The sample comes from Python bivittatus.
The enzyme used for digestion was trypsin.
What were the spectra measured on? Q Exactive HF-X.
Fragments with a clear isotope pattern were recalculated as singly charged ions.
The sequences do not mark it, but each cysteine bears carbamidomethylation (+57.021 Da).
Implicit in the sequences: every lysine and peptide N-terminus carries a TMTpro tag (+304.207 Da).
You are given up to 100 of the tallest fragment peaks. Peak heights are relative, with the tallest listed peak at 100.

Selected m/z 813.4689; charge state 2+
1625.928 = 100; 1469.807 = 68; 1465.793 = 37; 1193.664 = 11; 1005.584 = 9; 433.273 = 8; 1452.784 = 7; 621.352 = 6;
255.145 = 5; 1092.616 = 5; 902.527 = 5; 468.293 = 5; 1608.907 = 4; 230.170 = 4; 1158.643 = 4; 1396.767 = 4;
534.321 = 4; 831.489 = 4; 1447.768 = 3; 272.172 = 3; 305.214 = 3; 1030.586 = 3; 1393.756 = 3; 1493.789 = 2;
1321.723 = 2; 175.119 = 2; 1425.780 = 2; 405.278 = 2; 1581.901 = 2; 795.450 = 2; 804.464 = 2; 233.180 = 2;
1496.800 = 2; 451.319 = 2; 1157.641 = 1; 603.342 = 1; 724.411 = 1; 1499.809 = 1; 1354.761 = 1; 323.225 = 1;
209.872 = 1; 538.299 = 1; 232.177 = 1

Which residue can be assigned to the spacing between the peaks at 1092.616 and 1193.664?
The gap is 101.048, which matches threonine (T), residue mass 101.048.

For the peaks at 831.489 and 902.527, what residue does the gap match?
Gap of 71.038 observed, consistent with residue mass 71.037 for alanine (A).

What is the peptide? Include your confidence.
QTSPLAQQPVPR - 99%

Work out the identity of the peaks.
175.12 -> y1, 272.17 -> y2, 468.29 -> y4, 724.41 -> y6, 795.45 -> y7, 1005.58 -> y9, 1092.62 -> y10, 1193.66 -> y11, 433.27 -> b1, 534.32 -> b2, 621.35 -> b3, 831.49 -> b5, 902.53 -> b6, 1030.59 -> b7, 1158.64 -> b8, 1354.76 -> b10, 255.15 -> y2-NH3, 538.30 -> y10-NH3++, 603.34 -> b3-H2O, 405.28 -> a1, 804.46 -> prec-H2O++, 1625.93 -> prec, 305.21 -> intact tag

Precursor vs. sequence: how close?
Error in ppm: +0.7 (calculated m/z 813.4683).